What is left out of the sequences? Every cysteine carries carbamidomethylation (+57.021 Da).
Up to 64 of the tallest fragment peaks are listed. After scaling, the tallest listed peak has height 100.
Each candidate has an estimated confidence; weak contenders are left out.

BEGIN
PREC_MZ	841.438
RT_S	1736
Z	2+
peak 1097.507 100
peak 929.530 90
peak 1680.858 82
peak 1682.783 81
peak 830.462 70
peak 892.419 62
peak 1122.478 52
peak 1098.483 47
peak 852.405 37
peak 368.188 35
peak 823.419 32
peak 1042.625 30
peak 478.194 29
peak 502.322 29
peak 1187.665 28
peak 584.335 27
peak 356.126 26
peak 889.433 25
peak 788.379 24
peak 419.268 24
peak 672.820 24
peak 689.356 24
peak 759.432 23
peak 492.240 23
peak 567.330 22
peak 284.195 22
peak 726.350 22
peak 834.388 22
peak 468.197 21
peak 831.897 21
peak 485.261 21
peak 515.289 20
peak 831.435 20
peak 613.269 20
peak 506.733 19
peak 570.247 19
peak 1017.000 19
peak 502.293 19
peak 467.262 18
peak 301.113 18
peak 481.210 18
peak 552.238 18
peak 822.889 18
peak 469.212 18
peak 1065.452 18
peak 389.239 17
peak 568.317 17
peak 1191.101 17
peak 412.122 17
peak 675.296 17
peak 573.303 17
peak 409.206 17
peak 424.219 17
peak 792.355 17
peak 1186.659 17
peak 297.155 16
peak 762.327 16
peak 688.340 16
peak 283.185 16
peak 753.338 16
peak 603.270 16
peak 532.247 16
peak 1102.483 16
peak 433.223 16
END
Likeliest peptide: FSSSSSGIVAEQLIEK [0.90]
Elemental formula: C73H120N18O27
Theoretical neutral mass: 1680.8570 Da
Explained intensity: 23%
Backbone bonds with an ion: 7 of 15
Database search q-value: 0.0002
Measured neutral mass: 1680.861 Da
Residues the ladder does not order: F1-S5, S6-G7, E11-Q12, I14-K16
Explained peaks:
284.195	int IVA
389.239	y3
478.194	b5-H2O
502.322	y4
753.338	b8
759.432	y6
830.462	y7
834.388	b9-H2O
852.405	b9
929.530	y8
1042.625	y9
1186.659	y11

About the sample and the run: Species: Nicotiana benthamiana. Sample conditions: material: leaf; treatment: TurboID-EYFP-p14 (bait); extract: streptavidin enrichment of biotinylated proteins; dose: 200 µM biotin; time: 40 h post-infiltration plus 6 h biotin; method: timsTOF Pro 2, DDA. enzyme=trypsin.